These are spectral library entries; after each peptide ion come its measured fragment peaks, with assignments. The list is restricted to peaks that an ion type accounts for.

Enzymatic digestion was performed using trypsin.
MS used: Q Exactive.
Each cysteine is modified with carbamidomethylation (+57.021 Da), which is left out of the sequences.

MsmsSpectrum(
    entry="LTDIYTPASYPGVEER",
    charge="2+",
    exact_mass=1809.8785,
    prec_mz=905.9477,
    Mz=[136.076, 175.119, 187.144, 201.123, 215.139, 217.082, 229.118, 265.118, 304.161, 312.155, 330.166, 415.255, 443.250, 493.230, 686.344, 936.442, 1104.532, 1205.578, 1368.644],
    y=[15, 6, 6, 31, 11, 5, 7, 5, 6, 20, 50, 21, 5, 5, 18, 6, 100, 33, 29],
    ion=["immonium Y", "y1", "a2", "internal-DI-CO", "b2", "internal-TD", "internal-DI", "internal-YT", "y2", "b3-H2O", "b3", "a4", "b4", "internal-TDIY", "y6", "y8", "y10", "y11", "y12"]
)
Match probability: 99%

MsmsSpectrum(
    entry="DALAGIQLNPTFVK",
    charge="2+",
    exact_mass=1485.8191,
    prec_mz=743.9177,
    Mz=[120.081, 129.102, 130.086, 143.118, 147.113, 157.134, 159.077, 171.113, 185.129, 187.072, 242.150, 246.181, 272.161, 299.172, 300.155, 346.176, 371.193, 393.250, 400.219, 428.214, 445.245, 573.340, 591.351, 705.394, 818.478, 929.507, 946.537, 1059.620, 1116.642, 1187.679],
    y=[9, 13, 15, 14, 24, 18, 31, 8, 19, 100, 32, 16, 21, 12, 95, 13, 15, 15, 18, 38, 10, 9, 82, 36, 38, 18, 47, 18, 60, 31],
    ion=["immonium F", "y1-H2O", "y1-NH3", "internal-GI-CO", "y1", "internal-AL-CO", "a2", "internal-GI", "internal-AL", "b2", "internal-IQ", "y2", "a3", "internal-GIQ", "b3", "internal-PTF", "b4", "y3", "a5", "b5", "internal-PTFV", "y5-H2O", "y5", "y6", "y7", "y8-NH3", "y8", "y9", "y10", "y11"]
)
Match probability: 99%

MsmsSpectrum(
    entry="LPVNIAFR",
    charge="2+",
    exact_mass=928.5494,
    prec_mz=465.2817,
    Mz=[70.066, 72.082, 86.097, 87.056, 120.081, 169.134, 175.119, 183.149, 197.128, 211.144, 311.171, 393.224, 506.308, 620.351, 719.420, 816.473],
    y=[76, 100, 67, 5, 35, 34, 9, 14, 17, 11, 5, 10, 7, 38, 22, 9],
    ion=["immonium P", "immonium V", "immonium L/I", "immonium N", "immonium F", "internal-PV-CO", "y1", "a2", "internal-PV", "b2", "internal-PVN", "y3", "y4", "y5", "y6", "y7"]
)
Match probability: 99%